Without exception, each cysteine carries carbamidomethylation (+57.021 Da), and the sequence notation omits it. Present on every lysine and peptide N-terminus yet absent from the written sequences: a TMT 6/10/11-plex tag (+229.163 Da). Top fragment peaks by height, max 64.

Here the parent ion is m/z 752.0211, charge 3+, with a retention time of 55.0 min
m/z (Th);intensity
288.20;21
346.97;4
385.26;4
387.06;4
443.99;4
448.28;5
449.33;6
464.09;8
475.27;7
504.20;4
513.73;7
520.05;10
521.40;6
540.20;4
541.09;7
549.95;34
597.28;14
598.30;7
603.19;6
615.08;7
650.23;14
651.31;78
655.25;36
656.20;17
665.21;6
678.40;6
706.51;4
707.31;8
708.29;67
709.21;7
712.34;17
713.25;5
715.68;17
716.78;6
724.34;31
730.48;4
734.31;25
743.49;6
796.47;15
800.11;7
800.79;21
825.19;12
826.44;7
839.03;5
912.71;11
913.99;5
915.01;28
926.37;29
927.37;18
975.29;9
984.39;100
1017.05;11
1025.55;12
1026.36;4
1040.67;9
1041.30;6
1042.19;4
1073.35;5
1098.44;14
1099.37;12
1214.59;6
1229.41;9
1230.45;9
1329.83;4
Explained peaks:
ion	m/z
y2	288.20
y5	597.28
y6	712.34
y9	1025.55
y9++	513.73
y14++	800.79
b3	655.25
b6	1041.30
b7	1098.44
b7++	549.95
b8	1229.41
b10++	715.68
b15++	984.39
b16++	1040.67
y3-H2O	385.26
y9-H2O++	504.20
b4-H2O	734.31
a4	724.34
y8 or b14++	926.37
b3 M+1	656.20
y6 M+1	713.25
y9 M+1	1026.36
b6 M+1	1042.19
b7 M+1	1099.37
Best match: FYDPCEGMVTLDGHDIR - 0.99
Mods: only the fixed ones | Molecular formula: C95[13C]4H149N24[15N]O31S2 | Monoisotopic mass: 2253.0397 Da | Precursor error: +0.8 ppm | Organism: Mus musculus | Neutral mass: 2253.041 Da | Residues whose order the peaks leave open: F1-D3, P4-E6, V9-T10, G13-D15

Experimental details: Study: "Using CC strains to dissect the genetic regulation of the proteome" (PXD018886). Organism(s): Mus musculus. Sample conditions: material: liver; strain: Collaborative Cross inbred strains (mixed); mixed: 10 Collaborative Cross mice of both sexes plus pooled reference channel. Cleaved with trypsin. Instrument: Orbitrap Fusion Lumos; fragmentation: CID. Fragments were measured at unit resolution, so match them within 0.5 m/z.